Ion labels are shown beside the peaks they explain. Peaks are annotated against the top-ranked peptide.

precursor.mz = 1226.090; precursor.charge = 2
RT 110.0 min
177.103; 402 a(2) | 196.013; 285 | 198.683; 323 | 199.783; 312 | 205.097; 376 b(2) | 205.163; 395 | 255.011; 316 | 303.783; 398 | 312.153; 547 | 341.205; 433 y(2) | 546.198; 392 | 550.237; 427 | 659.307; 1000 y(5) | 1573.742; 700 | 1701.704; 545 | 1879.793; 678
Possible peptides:
1. GFVTMTLESLEEIQDVSC(+57.02)AWK(+8.01) (about even, 40%)
Neutral mass: 2450.165 Da

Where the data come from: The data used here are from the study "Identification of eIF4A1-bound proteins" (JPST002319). The biological material was derived from Homo sapiens. Recorded for this sample: strain: HEK293; material: cells; extract: streptavidin pulldown; silac mix: light naive cells vs heavy SBP-tagged eIF4A1-expressing cells. Enzymatic digestion was performed using trypsin. Instrument | Q Exactive.